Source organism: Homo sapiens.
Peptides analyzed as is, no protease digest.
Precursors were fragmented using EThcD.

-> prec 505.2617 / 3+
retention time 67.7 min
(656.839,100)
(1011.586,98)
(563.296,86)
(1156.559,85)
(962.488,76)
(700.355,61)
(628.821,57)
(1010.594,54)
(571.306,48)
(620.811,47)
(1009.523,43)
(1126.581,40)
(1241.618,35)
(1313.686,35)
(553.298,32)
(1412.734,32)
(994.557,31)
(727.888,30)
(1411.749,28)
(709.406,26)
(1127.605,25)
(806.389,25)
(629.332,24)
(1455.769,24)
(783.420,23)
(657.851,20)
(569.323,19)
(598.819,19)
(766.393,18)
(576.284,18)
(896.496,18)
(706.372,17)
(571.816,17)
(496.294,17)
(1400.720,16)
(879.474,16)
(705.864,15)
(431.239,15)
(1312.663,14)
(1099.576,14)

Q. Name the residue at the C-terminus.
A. Leucine or isoleucine (L/I)

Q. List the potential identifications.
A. SGIDWMVRHGRSL 99%

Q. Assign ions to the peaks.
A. {"z5": 553.298, "z9 2+": 563.296, "y9 2+": 571.306, "c5": 576.284, "z10 2+": 620.811, "y10 2+": 628.821, "c11 2+": 656.839, "c12 2+": 700.355, "z12 2+": 705.864, "z12 2+ isotope": 706.372, "c7": 806.389, "c8": 962.488, "c10": 1156.559, "z10+H": 1241.618, "c11": 1312.663}

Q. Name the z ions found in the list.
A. z5, z9, z10 and z12.